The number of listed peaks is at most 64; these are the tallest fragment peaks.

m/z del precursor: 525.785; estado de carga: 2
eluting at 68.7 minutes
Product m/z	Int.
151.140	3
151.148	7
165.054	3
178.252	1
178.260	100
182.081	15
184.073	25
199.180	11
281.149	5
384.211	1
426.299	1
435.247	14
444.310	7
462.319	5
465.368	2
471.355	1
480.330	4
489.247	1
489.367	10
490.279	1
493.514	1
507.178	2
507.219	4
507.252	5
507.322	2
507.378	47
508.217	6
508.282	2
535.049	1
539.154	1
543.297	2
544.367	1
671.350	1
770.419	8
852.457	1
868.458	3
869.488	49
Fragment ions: y1 182.081, y2 281.149, b5 543.297, b6 671.350, b7 770.419, b8 869.488, b8-NH3 852.457
Likeliest peptide: FPANIQVVY
Chance of being right: 99%
Formula: C51H75N11O13; Theoretical neutral mass: 1049.5546 Da; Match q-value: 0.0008; Species: Homo sapiens; Order not shown by the fragments: F1-I5

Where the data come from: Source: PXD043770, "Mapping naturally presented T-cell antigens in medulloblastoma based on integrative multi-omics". The biological material was derived from Homo sapiens. Experimental condition: material: brain tumor tissue; clinical group: medulloblastoma; extract: HLA class I immunoprecipitation (W6/32). Keep in mind that nobody digested this sample with a protease before measuring it. These are CID spectra acquired on Orbitrap Fusion Lumos.